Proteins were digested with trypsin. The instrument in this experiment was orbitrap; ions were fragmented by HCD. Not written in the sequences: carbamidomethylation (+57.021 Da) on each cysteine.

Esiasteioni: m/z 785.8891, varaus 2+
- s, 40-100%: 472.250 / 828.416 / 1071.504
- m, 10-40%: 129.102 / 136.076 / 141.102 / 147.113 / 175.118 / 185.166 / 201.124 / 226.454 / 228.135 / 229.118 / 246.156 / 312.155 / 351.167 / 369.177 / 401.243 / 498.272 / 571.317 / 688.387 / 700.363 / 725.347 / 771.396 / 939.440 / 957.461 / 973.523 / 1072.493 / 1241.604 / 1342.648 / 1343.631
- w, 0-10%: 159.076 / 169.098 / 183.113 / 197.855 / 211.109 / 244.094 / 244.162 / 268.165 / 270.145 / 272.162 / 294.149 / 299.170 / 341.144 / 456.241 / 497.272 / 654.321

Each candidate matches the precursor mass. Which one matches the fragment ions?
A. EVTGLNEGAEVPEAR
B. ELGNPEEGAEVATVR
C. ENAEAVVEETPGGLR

A fits best.

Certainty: very strong, 99%
Fragment annotation:
159.076  TG internal
175.118  y1
201.124  a2
211.109  b2-H2O
228.135  LN internal
229.118  b2
244.094  NE internal
246.156  y2
272.162  TGL internal
312.155  b3-H2O
369.177  b4-H2O
472.250  y4
571.317  y5
700.363  y6
725.347  b7-H2O
771.396  y7
828.416  y8
939.440  y9-H2O
957.461  y9
1071.504  y10
1241.604  y12
1342.648  y13